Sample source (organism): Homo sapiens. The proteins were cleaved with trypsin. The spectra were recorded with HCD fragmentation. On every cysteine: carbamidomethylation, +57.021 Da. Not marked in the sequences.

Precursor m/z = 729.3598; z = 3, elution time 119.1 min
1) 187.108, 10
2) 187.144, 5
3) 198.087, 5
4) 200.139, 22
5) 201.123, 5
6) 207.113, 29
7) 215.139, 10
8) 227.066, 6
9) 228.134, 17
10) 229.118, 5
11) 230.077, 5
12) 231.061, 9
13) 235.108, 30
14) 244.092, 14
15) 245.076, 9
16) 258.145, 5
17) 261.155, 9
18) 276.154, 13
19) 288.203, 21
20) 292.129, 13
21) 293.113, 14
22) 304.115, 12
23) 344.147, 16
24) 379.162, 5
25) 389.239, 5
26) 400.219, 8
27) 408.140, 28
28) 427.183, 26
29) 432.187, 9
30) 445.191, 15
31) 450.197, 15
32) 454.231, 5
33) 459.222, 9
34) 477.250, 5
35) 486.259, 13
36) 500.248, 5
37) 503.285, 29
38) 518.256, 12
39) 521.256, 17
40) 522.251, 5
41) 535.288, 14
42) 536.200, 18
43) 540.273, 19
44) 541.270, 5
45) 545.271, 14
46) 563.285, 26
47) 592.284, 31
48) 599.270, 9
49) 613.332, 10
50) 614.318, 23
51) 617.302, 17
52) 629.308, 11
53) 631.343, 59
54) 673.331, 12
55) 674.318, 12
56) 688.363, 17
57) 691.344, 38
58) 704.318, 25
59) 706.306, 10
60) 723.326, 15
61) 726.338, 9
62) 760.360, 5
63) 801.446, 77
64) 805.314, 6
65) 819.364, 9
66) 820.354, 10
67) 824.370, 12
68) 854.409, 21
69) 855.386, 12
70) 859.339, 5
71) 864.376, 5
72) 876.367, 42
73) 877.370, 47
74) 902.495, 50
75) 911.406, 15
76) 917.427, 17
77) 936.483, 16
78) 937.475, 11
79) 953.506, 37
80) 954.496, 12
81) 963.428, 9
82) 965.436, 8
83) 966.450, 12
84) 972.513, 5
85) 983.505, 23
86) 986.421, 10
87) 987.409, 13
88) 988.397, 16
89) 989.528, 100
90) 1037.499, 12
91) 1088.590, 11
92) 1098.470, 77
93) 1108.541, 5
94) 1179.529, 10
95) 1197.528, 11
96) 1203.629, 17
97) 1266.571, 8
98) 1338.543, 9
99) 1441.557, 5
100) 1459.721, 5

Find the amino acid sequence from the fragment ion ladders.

Taking the precursor at m/z 729.3598 with its charge of 3+, we get a neutral mass of 2185.058 Da.

y ladder (C-terminus first), start = water + proton (19.018):
y2 276.154: +257.136 = maybe A + W, or E + K, or R + T; order not shown
y3 389.239: +113.085 = L/I
y4 503.285: +114.046 = N
y5 631.343: +128.058 = Q
y7 801.446: +170.103 = maybe A + V, or G + L/I; order not shown
y8 902.495: +101.049 = T
y9 989.528: +87.033 = S
y10 1088.590: +99.062 = V
y11 1203.629: +115.039 = D
Delta mass, final y ion to intact peptide (MH+): 982.44 = a gap of unknown composition

The b ions, taken from the N-terminus, build up from a proton (1.007):
b2 235.108: +234.101 = maybe A + Y, or F + S, or H + P; order not shown
b3 292.129: +57.021 = G
b4 379.162: +87.033 = S
b5 450.197: +71.035 = A
b6 563.285: +113.088 = L/I
b7 691.344: +128.059 = Q
b8 854.409: +163.065 = Y
b10 1098.470: +244.061 = maybe D + E; order not shown
b11 1197.528: +99.058 = V

Joining the ladders at b 854.409 and y 1203.629: 129.03 = E

From these steps alone: [234.101 Da]GSALQYEDVST[170.103 Da]QNL[257.136 Da]. Each L may be isoleucine.

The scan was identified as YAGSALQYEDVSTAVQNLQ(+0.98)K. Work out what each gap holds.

YA accounts for the 234.101 gap (calc. 234.100).
AV accounts for the 170.103 gap (calc. 170.106).
Q(+0.98)K accounts for the 257.136 gap (calc. 257.138).
The peptide's calculated mass is 2185.054 Da.

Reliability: confident, 99%
Peak annotations: {"int. VS": 187.108, "int. VQ-CO": 200.139, "a2+": 207.113, "int. ED-H2O": 227.066, "int. VQ": 228.134, "b2+": 235.108, "int. ED": 245.076, "y2-H2O+": 258.145, "y2+": 276.154, "b3+": 292.129, "int. YE": 293.113, "int. EDV": 344.147, "b4+": 379.162, "y3+": 389.239, "int. SALQ": 400.219, "int. YED": 408.140, "b5-H2O+": 432.187, "b5+": 450.197, "y4-NH3+": 486.259, "y4+": 503.285, "a6+": 535.288, "int. QYED": 536.200, "b6-H2O+": 545.271, "b6+": 563.285, "y5-NH3+": 614.318, "y5+": 631.343, "b7-H2O+": 673.331, "b7-NH3+": 674.318, "b7+": 691.344, "y7+": 801.446, "b8+": 854.409, "y8+": 902.495, "b9-H2O+": 965.436, "y9-NH3+": 972.513, "y9+": 989.528, "y10+": 1088.590, "b10+": 1098.470, "b11-H2O+": 1179.529, "b11+": 1197.528, "y11+": 1203.629, "b12-H2O+": 1266.571}